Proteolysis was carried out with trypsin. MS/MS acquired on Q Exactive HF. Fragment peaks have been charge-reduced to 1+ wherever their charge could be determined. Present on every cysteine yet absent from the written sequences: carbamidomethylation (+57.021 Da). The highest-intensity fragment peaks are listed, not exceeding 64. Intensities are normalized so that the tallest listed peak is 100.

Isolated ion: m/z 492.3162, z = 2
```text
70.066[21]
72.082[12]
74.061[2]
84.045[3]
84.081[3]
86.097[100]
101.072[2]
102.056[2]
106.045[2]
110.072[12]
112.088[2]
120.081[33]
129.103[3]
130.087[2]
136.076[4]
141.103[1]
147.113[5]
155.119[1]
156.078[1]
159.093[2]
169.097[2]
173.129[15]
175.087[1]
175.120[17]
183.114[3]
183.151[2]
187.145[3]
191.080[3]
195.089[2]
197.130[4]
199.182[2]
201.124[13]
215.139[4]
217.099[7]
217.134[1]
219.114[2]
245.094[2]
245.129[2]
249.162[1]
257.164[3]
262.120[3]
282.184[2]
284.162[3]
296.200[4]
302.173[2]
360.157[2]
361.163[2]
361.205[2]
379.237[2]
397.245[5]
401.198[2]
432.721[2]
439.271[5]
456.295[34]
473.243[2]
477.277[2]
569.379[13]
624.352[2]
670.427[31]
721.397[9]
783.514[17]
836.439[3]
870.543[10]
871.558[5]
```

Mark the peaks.
y1 +R = 175.120, y4 +PAI = 456.295, y5 +L = 569.379, y6 +T = 670.427, y7 +L = 783.514, y8 +S = 870.543, b2 +LS = 201.124, y4-NH3 = 439.271, b2-H2O = 183.114, b3-H2O = 296.200, b4-H2O = 397.245, a2 = 173.129, int(PA-CO) = 141.103, int(PA) = 169.097, int(LT-CO) = 187.145, int(LT-H2O) = 197.130, int(LT) = 215.139, int(LPA) = 282.184, int(SLT-H2O) = 284.162, int(SLT) = 302.173, immonium P = 70.066, immonium T = 74.061, immonium L/I = 86.097, immonium R-NH3 = 112.088

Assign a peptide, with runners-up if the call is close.
LSLTLPAIR
Certainty: 99%
Next best: none

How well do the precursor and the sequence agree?
m/z calculated: 492.3160. Resulting error: +0.3 ppm.

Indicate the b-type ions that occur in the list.
b2.